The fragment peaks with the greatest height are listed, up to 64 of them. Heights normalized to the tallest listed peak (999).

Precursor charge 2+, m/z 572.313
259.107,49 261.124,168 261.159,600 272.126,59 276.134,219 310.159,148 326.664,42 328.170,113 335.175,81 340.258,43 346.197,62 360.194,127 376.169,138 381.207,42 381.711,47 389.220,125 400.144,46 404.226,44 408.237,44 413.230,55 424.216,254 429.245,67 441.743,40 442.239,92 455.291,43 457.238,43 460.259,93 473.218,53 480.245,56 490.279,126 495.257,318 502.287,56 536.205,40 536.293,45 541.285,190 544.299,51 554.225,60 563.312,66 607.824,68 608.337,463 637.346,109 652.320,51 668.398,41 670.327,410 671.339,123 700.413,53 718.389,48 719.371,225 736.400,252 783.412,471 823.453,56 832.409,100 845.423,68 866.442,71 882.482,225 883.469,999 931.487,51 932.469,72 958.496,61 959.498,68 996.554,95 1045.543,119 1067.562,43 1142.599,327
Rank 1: FLFQLAYNK
Match confidence: very high
Modified residues: none
Molecular formula: C57H82N12O13
Monoisotopic mass: 1142.6124 Da
Matched intensity: 47%
Backbone bonds with an ion: 7 of 8
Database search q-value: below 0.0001
Organism: Myxococcus xanthus
Observed mass: 1142.611 Da
Residues whose order the peaks leave open: N8-K9
Annotation:
261.159: b2
276.134: int(FQ)
360.194: y6-NH3++
389.220: int(LFQ)
424.216: y3
442.239: y7++
460.259: int(FQLA)
495.257: y4
536.293: b4
563.312: prec-H2O++
608.337: y5
719.371: y6-NH3
736.400: y6
866.442: b7-NH3
883.469: b7
996.554: y8
Further peaks fit a co-eluting peptide: PFMPVPYVIEQTHR, charge 3, m/z 571.96; its peaks: b3 376.169, y4 541.285, y5 670.327, y6 783.412, b7 832.409, y7 882.482, y8 1045.543, y9 1142.599

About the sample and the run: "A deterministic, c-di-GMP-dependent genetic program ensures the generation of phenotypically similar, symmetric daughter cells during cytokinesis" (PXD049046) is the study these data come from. The sample derives from Myxococcus xanthus. Sample details: material: cells; treatment: biotin 100 µM and cephalexin 35 µg/ml; time: 4 h; medium: 1% CTT liquid medium; extract: streptavidin enrichment of biotinylated proteins, on-bead tryptic digest. Proteolysis was carried out with trypsin. The peptide ions were fragmented by HCD; the mass spectrometer was Orbitrap Exploris 480.